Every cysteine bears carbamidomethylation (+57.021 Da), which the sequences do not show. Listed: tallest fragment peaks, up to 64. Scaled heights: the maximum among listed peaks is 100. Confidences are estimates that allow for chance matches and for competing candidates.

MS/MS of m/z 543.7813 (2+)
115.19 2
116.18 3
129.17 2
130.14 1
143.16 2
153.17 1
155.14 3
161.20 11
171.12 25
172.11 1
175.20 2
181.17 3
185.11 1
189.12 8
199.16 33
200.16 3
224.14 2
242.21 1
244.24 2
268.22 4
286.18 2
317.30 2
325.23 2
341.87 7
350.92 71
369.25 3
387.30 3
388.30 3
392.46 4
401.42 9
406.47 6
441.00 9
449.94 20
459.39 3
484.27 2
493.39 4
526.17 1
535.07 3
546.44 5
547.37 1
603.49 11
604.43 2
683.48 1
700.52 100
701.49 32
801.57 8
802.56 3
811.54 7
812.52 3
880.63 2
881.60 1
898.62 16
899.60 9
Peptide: TSPTPGSAAAAR
Match probability: 0.99
Explained intensity: 79% | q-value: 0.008 | Protein: Serine/threonine-protein kinase tousled-like 1 (TLK1, Q9UKI8) | Residues: 21-32 | Measured neutral mass: 1085.548 Da | Cleavage: one end was not made by the enzyme | Order not fixed by the main ion series: none
Peak labels:
161.20 → a2
171.12 → b2-H2O
175.20 → y1
189.12 → b2
268.22 → b3-H2O
317.30 → y3
350.92 → y8²⁺
369.25 → b4-H2O
387.30 → b4
388.30 → y4
401.42 → y9²⁺
441.00 → y10-H2O²⁺
449.94 → y10²⁺
459.39 → y5
493.39 → y11²⁺
535.07 → precursor-H2O²⁺
546.44 → y6
547.37 → y6 13C
603.49 → y7
604.43 → y7 13C
700.52 → y8
701.49 → y8 13C
801.57 → y9
802.56 → y9 13C
880.63 → y10-H2O
898.62 → y10
899.60 → y10 13C

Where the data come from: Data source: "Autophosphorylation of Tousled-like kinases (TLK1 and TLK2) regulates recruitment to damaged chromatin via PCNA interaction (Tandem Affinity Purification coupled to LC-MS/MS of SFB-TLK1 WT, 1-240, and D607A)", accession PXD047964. Biological source: Homo sapiens. Experimental condition: strain: HEK293T; material: cells; treatment: tandem affinity purification with SFB-TLK1 bait; extract: streptavidin and S-protein affinity purified complexes. The protein sample was treated with trypsin for digestion. Acquired on Orbitrap Fusion Lumos. Fragment masses are of low resolution, good to about 0.5 m/z.